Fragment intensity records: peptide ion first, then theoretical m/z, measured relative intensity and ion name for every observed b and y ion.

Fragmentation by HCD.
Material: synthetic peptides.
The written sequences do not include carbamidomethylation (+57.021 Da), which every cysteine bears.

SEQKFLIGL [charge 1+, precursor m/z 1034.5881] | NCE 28
1) 217.0819 5 (b2)
2) 345.1405 20 (b3)
3) 473.2354 17 (b4)
4) 620.3038 60 (b5)
5) 690.4549 11 (y6)
6) 733.3879 100 (b6)
7) 846.4720 90 (b7)
8) 903.4935 12 (b8)

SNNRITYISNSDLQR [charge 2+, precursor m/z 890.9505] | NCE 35
1) 175.1190 53 (y1)
2) 202.0822 21 (b2)
3) 303.1775 9 (y2)
4) 316.1252 3 (b3)
5) 416.2616 100 (y3)
6) 472.2263 24 (b4)
7) 531.2885 3 (y4)
8) 585.3104 6 (b5)
9) 618.3206 6 (y5)
10) 686.3580 9 (b6)
11) 732.3635 6 (y6)
12) 733.3915 6 (y12++)
13) 790.4130 6 (y13++)
14) 819.3955 29 (y7)
15) 849.4213 15 (b7)
16) 932.4796 21 (y8)
17) 962.5054 24 (b8)
18) 1049.5375 6 (b9)
19) 1095.5430 24 (y9)
20) 1163.5803 6 (b10)
21) 1196.5906 41 (y10)
22) 1309.6747 24 (y11)
23) 1365.6393 68 (b12)
24) 1478.7234 6 (b13)
25) 1606.7820 6 (b14)

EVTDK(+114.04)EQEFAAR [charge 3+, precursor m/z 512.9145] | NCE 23
1) 175.1190 6 (y1)
2) 229.1183 14 (b2)
3) 232.6344 12 (y4++)
4) 246.1561 17 (y2)
5) 297.1557 2 (y5++)
6) 317.1932 41 (y3)
7) 361.1850 12 (y6++)
8) 408.6903 2 (b6++)
9) 425.7063 4 (y7++)
10) 464.2616 84 (y4)
11) 472.7196 2 (b7++)
12) 537.2409 2 (b8++)
13) 546.7753 15 (y8++)
14) 593.3042 67 (y5)
15) 604.2888 23 (y9++)
16) 646.2937 12 (b10++)
17) 654.8126 100 (y10++)
18) 687.3308 1 (b5)
19) 704.3468 14 (y11++)
20) 721.3628 19 (y6)
21) 816.3734 5 (b6)
22) 850.4053 5 (y7)
23) 944.4319 1 (b7)
24) 1073.4746 1 (b8)

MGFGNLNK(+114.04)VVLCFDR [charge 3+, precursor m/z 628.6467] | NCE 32
1) 175.1190 21 (y1)
2) 189.0692 13 (b2)
3) 290.1459 3 (y2)
4) 299.1261 1 (y4++)
5) 336.1376 4 (b3)
6) 355.6682 3 (y5++)
7) 393.1591 2 (b4)
8) 405.2024 2 (y6++)
9) 437.2143 18 (y3)
10) 488.7371 6 (b8++)
11) 538.2713 3 (b9++)
12) 575.8055 4 (y8++)
13) 597.2449 65 (y4)
14) 620.2861 7 (b6)
15) 632.8270 4 (y9++)
16) 689.3690 4 (y10++)
17) 710.3290 100 (y5)
18) 746.3904 3 (y11++)
19) 774.9012 5 (y12++)
20) 809.3975 97 (y6)
21) 876.9462 12 (y14++)
22) 908.4658 41 (y7)
23) 976.4669 7 (b8)
24) 1075.5353 6 (b9)
25) 1150.6038 8 (y8)
26) 1174.6038 2 (b10)
27) 1264.6466 9 (y9)

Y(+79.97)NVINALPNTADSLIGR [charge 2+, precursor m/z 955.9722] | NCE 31
1) 175.1190 1 (y1)
2) 232.1404 5 (y2)
3) 345.2245 2 (y3)
4) 358.0799 25 (b2)
5) 457.1483 32 (b3)
6) 522.2776 2 (y10++)
7) 545.3406 10 (y5)
8) 570.2324 4 (b4)
9) 660.3675 3 (y6)
10) 684.2753 1 (b5)
11) 731.4046 3 (y7)
12) 755.3124 15 (b6)
13) 832.4523 2 (y8)
14) 868.3964 4 (b7)
15) 946.4952 2 (y9)
16) 1043.5480 100 (y10)
17) 1156.6321 19 (y11)
18) 1227.6692 12 (y12)
19) 1341.7122 24 (y13)
20) 1454.7961 8 (y14)

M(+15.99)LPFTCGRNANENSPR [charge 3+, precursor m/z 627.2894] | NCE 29
1) 261.1267 6 (b2)
2) 606.2956 5 (b5)
3) 637.7864 3 (y11++)
4) 688.3102 11 (y12++)
5) 716.3322 1 (y6)
6) 761.8444 7 (y13++)
7) 810.3708 100 (y14++)
8) 866.9128 2 (y15++)

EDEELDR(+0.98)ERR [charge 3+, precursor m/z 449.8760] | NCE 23
1) 166.1137 4 (y2++)
2) 175.1190 3 (y1)
3) 230.6350 2 (y3++)
4) 245.0768 7 (b2)
5) 309.1775 18 (y4++)
6) 331.2201 7 (y2)
7) 366.6910 70 (y5++)
8) 423.2330 100 (y6++)
9) 487.7543 77 (y7++)
10) 552.2756 51 (y8++)
11) 609.7891 17 (y9++)

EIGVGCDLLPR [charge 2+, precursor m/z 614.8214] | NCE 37
1) 175.1190 33 (y1)
2) 243.1339 12 (b2)
3) 272.1717 51 (y2)
4) 300.1554 24 (b3)
5) 385.2558 14 (y3)
6) 498.3398 44 (y4)
7) 613.3668 21 (y5)
8) 773.3975 14 (y6)
9) 830.4189 100 (y7)
10) 929.4873 10 (y8)
11) 986.5088 63 (y9)

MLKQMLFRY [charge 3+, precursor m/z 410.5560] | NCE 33
1) 182.0812 50 (y1)
2) 245.1318 6 (b2)
3) 338.1823 15 (y2)
4) 373.2268 6 (b3)
5) 485.2507 100 (y3)
6) 493.2680 7 (y7++)
7) 501.2854 23 (b4)
8) 598.3348 57 (y4)
9) 632.3259 5 (b5)
10) 729.3752 51 (y5)
11) 857.4338 66 (y6)
12) 985.5288 4 (y7)